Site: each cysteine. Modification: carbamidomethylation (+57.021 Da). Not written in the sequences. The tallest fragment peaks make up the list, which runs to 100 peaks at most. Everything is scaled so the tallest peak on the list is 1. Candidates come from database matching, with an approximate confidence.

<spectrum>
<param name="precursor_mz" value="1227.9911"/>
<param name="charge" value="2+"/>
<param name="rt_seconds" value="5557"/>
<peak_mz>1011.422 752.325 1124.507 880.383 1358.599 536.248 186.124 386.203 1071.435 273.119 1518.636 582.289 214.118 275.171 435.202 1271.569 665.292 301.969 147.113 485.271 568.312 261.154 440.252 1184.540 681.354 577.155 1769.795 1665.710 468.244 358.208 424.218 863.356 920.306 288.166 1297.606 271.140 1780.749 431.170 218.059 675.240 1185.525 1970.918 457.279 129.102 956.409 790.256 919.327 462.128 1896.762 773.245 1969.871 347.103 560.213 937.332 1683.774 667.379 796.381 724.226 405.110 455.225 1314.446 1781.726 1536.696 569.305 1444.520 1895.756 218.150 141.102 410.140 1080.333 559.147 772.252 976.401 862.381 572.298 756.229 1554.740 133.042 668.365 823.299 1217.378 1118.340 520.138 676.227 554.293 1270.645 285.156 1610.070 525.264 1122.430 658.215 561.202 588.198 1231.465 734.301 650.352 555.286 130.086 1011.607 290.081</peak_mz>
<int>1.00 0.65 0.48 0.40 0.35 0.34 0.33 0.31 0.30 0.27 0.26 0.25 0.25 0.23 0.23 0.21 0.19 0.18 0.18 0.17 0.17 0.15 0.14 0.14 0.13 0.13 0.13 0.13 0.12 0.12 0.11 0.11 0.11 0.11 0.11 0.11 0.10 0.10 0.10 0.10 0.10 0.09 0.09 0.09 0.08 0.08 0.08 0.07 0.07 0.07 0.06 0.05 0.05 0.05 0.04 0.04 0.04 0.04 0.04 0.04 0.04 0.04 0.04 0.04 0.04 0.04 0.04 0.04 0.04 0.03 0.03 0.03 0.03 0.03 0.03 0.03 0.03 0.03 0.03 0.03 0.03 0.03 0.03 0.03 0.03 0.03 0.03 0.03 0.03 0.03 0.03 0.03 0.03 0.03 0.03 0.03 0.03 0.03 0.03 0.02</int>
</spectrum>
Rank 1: NVGCEDDFCSFIMQSETCGAK
Estimated confidence: 0.99
Elemental formula: C99H151N27O38S4
Order taken from the database: N1-V2
Annotation:
129.10 → y1-H2O
130.09 → y1-NH3
133.04 → immonium C(cam)
147.11 → y1
186.12 → a2
214.12 → b2
218.06 → int(GC)
218.15 → y2
271.14 → b3
275.17 → y3
290.08 → int(CE)
347.10 → int(GCE)
405.11 → int(CED)
431.17 → b4
435.20 → y4
462.13 → int(GCED)
520.14 → int(CEDD)
536.25 → y5
560.21 → b5
658.22 → b6-NH3
665.29 → y6
675.24 → b6
752.33 → y7
772.25 → b7-H2O
773.25 → b7-NH3
863.36 → y8-NH3
880.38 → y8
919.33 → b8-H2O
920.31 → b8-NH3
937.33 → b8
1011.42 → y9
1080.33 → b9-NH3
1124.51 → y10
1271.57 → y11
1314.45 → b11-NH3
1358.60 → y12
1518.64 → y13
1665.71 → y14
1895.76 → y16
1896.76 → y16 M+1
Likely interfering peptide: TGNLVSLSEQQLIDCDVGTYNK, charge 2, m/z 1227.60; its peaks: y2 261.15, b3 273.12, b4 386.20, y3 424.22, b5 485.27, y4 525.26, y5 582.29, y6 681.35, y7 796.38, y8 956.41, y9 1071.44, y11 1297.61, y15 1769.80

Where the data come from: Sample source (organism): Arabidopsis thaliana. Tissues homogenized, trypsin digested; full proteome fractionated by hydrophilic strong anion exchange (24 fractions), phosphopeptides IMAC-enriched and basic RP fractionated; native SEC (Superose 6, 80 fractions); DDA on Q Exactive HF. The protease used was trypsin. Recorded with HCD fragmentation (instrument: Q Exactive HF).